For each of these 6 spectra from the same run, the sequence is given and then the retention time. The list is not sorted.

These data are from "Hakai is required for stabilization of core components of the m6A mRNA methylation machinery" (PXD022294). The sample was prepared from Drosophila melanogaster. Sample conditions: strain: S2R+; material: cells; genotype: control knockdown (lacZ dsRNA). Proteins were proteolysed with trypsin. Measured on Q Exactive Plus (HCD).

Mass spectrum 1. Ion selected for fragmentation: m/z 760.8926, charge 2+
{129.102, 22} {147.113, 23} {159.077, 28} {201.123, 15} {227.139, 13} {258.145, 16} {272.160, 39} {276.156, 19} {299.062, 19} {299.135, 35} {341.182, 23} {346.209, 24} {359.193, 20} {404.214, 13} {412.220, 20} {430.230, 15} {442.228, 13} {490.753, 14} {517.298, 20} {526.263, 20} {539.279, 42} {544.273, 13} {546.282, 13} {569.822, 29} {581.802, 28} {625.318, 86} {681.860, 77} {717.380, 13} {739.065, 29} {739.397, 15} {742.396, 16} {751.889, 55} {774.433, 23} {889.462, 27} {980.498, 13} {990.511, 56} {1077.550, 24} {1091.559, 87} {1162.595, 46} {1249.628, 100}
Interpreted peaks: 129.102 = y1-H2O; 147.113 = y1; 159.077 = b2; 201.123 = internal-IS; 258.145 = y2-H2O; 272.160 = b3; 276.156 = y2; 341.182 = b4-H2O; 359.193 = b4; 404.214 = y3; 412.220 = b5-H2O; 430.230 = b5; 517.298 = y4; 546.282 = y9++; 581.802 = y10++; 625.318 = y11++; 681.860 = y12++; 717.380 = y13++; 751.889 = prec-H2O++; 774.433 = y6; 889.462 = y7; 990.511 = y8; 1091.559 = y9; 1162.595 = y10; 1249.628 = y11
Candidate peptides:
* SAISATTDEKLQEK - 99%
Recorded at 59.9 min

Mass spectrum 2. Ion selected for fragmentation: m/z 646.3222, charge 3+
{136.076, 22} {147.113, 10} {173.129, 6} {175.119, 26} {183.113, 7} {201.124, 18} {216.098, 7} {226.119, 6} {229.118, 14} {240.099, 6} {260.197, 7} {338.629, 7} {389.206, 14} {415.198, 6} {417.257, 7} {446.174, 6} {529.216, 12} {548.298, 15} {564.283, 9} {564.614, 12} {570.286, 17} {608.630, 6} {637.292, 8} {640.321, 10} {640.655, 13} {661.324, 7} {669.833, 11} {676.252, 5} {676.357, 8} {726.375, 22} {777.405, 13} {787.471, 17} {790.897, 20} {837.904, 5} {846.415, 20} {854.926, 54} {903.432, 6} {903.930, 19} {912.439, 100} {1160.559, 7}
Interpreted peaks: 175.119 = y1; 201.124 = a2; 229.118 = b2; 389.206 = y6++; 417.257 = y3; 548.298 = y4; 570.286 = y13+++; 608.630 = y14+++; 640.321 = prec-H2O+++; 640.655 = prec-H2O+++ M+1; 661.324 = y10-NH3++; 669.833 = y10++; 676.357 = y5; 726.375 = y11++; 777.405 = y6; 790.897 = y12++; 846.415 = y13-NH3++; 854.926 = y13++; 903.432 = y14-H2O++; 903.930 = y14-NH3++; 912.439 = y14++; 1160.559 = b9
Candidate peptides:
* IDQEIREFETQMNKR - 99%
Recorded at 114.2 min

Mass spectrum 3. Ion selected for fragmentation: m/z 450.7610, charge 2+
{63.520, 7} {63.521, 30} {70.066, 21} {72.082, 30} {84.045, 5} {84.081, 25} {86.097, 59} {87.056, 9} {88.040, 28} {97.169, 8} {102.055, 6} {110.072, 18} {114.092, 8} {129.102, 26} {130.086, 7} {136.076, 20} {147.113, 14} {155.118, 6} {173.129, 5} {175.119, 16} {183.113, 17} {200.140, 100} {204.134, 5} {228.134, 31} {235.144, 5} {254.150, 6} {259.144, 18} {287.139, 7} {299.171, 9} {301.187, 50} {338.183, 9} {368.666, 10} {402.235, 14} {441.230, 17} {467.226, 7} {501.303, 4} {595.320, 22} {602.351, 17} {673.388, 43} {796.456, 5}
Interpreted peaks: 70.066 = imm P; 72.082 = imm V; 84.081 = imm K-NH3; 86.097 = imm L/I; 87.056 = a1; 129.102 = y1-H2O; 130.086 = y1-NH3; 147.113 = y1; 200.140 = a2; 204.134 = y2; 228.134 = b2; 299.171 = b3; 301.187 = y3; 402.235 = y4; 501.303 = y5; 602.351 = y6; 673.388 = y7
Candidate peptides:
* NLATVTPGK - 99%
Recorded at 51.1 min

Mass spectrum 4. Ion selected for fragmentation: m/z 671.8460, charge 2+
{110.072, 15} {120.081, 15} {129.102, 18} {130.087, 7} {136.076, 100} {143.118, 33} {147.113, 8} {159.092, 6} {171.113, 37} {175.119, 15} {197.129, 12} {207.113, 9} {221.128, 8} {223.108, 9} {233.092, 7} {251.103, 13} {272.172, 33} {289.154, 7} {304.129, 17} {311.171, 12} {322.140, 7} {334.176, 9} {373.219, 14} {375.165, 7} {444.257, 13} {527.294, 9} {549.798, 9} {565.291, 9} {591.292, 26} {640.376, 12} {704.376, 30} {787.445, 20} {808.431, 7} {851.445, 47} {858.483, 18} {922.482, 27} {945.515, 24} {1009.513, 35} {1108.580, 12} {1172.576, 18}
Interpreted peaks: 120.081 = imm F; 136.076 = imm Y; 143.118 = a2; 171.113 = b2; 175.119 = y1; 223.108 = internal-YS-CO; 233.092 = internal-YS-H2O; 251.103 = internal-YS; 272.172 = y2; 304.129 = internal-AYS-H2O; 322.140 = internal-AYS; 334.176 = b3; 373.219 = y3; 444.257 = y4; 527.294 = y5-CH4SO; 591.292 = y5; 640.376 = y6-CH4SO; 704.376 = y6; 787.445 = y7-CH4SO; 851.445 = y7; 858.483 = y8-CH4SO; 922.482 = y8; 945.515 = y9-CH4SO; 1009.513 = y9; 1108.580 = y10-CH4SO; 1172.576 = y10
Candidate peptides:
* VAYSAFLM[Oxidation]ATPR - 99%
Recorded at 138.0 min

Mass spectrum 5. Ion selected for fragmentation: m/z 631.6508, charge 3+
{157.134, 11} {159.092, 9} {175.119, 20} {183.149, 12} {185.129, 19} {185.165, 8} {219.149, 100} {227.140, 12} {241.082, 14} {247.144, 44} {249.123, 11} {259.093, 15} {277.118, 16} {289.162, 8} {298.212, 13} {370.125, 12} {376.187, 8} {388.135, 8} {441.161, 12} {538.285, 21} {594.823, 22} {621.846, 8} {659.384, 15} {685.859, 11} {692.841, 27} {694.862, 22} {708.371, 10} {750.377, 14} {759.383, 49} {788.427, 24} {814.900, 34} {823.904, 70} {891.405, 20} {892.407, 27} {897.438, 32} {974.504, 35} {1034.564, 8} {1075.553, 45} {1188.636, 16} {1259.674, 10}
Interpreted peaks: 157.134 = internal-AL-CO; 159.092 = imm W; 175.119 = y1; 185.129 = internal-AL; 219.149 = a2; 241.082 = internal-EE-H2O; 247.144 = b2; 249.123 = internal-FE-CO; 259.093 = internal-EE; 277.118 = internal-FE; 289.162 = y2; 370.125 = internal-EEE-H2O; 376.187 = b3; 388.135 = internal-EEE; 538.285 = y8++; 594.823 = y9++; 659.384 = y5; 685.859 = y11-H2O++; 694.862 = y11++; 750.377 = y12-H2O++; 759.383 = y12++; 788.427 = y6; 814.900 = y13-H2O++; 823.904 = y13++; 897.438 = y14++; 974.504 = y7; 1075.553 = y8; 1188.636 = y9; 1259.674 = y10
Candidate peptides:
* VFEEEALTWEEKLNR - 99%
Recorded at 160.8 min

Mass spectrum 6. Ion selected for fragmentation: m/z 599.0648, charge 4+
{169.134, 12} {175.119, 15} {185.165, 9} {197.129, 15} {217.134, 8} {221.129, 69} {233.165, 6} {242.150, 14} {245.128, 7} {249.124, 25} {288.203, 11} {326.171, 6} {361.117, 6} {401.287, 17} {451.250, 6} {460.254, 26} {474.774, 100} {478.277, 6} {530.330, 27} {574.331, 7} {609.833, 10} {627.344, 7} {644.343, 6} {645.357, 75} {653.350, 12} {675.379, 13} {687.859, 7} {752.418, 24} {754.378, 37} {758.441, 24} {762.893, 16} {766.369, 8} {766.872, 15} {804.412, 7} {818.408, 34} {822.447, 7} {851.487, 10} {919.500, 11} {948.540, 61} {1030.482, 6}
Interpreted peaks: 175.119 = y1; 242.150 = b3; 288.203 = y2; 401.287 = y3; 478.277 = b5; 530.330 = y4; 609.833 = b12++; 627.344 = y5-H2O; 644.343 = b13-H2O++; 645.357 = y5; 653.350 = b13++; 687.859 = b14-H2O++; 754.378 = b15++; 758.441 = y6; 818.408 = b16++
Candidate peptides:
* AAVVHGAELRDVSSDQLDEILR - 99%
Recorded at 152.2 min